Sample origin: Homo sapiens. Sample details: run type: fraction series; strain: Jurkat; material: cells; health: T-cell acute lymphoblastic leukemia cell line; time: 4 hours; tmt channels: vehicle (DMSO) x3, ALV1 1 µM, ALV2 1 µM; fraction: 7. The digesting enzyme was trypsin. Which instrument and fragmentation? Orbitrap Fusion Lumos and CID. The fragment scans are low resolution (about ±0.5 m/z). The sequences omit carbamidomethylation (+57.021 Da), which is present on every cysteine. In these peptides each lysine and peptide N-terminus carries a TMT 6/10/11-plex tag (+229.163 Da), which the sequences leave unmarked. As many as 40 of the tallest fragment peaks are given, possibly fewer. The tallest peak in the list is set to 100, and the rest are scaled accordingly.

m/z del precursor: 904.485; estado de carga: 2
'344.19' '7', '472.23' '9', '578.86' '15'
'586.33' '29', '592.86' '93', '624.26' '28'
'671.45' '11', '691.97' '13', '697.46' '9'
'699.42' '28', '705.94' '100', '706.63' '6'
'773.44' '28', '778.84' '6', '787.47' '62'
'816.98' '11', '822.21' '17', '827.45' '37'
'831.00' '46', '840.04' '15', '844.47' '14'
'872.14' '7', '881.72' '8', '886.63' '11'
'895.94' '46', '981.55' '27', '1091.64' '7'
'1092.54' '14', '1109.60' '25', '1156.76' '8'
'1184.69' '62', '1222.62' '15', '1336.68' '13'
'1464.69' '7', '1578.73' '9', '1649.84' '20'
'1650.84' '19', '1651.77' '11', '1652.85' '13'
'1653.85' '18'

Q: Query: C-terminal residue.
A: Glutamate [E].

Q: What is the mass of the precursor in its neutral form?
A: Subtract 1.00728 from the m/z and multiply the result by 2: 1806.955 Da.

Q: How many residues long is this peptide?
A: A total of 11 residues.

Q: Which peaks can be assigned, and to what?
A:
ion	m/z
y5	624.26
y6 +K	981.55
y7 +Q	1109.60
y8 +I	1222.62
y9 +N	1336.68
y10 +Q	1464.69
b1 +N	344.19
b2 +Q	472.23
b3 +N	586.33
b4 +I	699.42
b5 +Q	827.45
b6 +K	1184.69
b6^2	592.86
b8^2 +PE	705.94
b9^2 +Y	787.47
b10^2 +S	831.00
y7-18	1091.64
y7-17	1092.54
a4	671.45
a6	1156.76
p-18^2	895.94

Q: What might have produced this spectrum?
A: NQNIQKPEYSE, probability 99%

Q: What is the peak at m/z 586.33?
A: That's b3 at m/z 586.33, in other words the first 3 residues (NQN), charge 1+.

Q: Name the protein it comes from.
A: Mitochondrial genome maintenance exonuclease 1 (MGME1, Q9BQP7), residues 334 to 344.